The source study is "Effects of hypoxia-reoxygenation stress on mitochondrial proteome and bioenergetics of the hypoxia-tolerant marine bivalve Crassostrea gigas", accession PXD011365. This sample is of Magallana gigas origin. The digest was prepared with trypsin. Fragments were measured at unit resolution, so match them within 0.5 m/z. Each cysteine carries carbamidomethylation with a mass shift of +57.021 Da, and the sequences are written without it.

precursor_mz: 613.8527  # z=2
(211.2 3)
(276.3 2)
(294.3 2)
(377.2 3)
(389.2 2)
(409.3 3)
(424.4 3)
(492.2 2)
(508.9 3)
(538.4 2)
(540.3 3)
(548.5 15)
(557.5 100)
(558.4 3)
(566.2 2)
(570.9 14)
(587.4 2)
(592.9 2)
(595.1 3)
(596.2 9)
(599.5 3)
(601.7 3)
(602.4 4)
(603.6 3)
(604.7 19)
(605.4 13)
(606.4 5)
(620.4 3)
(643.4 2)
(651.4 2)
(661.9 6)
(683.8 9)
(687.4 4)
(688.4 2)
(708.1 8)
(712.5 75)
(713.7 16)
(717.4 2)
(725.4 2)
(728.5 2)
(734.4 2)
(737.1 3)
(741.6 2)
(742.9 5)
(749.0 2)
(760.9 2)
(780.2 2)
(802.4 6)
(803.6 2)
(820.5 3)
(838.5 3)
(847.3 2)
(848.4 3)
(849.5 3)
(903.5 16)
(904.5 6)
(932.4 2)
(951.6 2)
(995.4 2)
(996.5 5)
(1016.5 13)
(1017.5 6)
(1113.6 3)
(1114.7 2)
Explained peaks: y3 +IEK 389.2 | y6 +NAL 687.4 | y7 +D 802.4 | y8 +T 903.5 | y9 +L 1016.5 | y9^2 508.9 | y10 +P 1113.6 | y10^2 557.5 | b2 +IP 211.2 | b5 +LTD 540.3 | b7 +NA 725.4 | b8 +L 838.5 | b9 +I 951.6 | y10-H2O^2 548.5 | b8-H2O 820.5 | precursor-H2O^2 604.7 | y6+i 688.4 | y7+i 803.6 | y8+i 904.5 | y9+i 1017.5 | y10+i 1114.7
Putative peptide: IPLTDNALIEK 99%
Formula: C55H95N13O18; Share of listed intensity explained: 47%; Bonds covered: 8 of 10; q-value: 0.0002; Residues the ladder does not order: N6-A7, E10-K11